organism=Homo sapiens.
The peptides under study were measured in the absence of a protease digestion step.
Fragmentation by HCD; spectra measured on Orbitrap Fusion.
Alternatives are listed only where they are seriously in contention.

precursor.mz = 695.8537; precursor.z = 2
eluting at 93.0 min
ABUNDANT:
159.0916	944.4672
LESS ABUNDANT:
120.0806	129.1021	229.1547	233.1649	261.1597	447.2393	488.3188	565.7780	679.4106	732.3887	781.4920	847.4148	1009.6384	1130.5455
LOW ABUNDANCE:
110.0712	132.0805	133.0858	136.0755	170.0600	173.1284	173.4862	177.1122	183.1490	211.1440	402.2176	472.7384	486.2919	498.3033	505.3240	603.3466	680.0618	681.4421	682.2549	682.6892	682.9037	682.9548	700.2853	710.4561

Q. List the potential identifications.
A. FLWPDEDSRLL (99%)

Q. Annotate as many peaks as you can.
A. y4 = 488.3188 | y5 = 603.3466 | y6 = 732.3887 | y7 = 847.4148 | y8 = 944.4672 | y8^2+ = 472.7384 | y9 = 1130.5455 | y9^2+ = 565.7780 | b2 = 261.1597 | b3 = 447.2393 | a2 = 233.1649 | int(PDEDSR) = 700.2853 | imm. F = 120.0806 | imm. W = 159.0916

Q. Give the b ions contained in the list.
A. b2 and b3.

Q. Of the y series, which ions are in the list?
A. y4, y5, y6, y7, y8 and y9.

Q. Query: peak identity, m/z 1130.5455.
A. The peak at m/z 1130.5455 is assigned to y9, which represents the last 9 residues (WPDEDSRLL), charge 1+.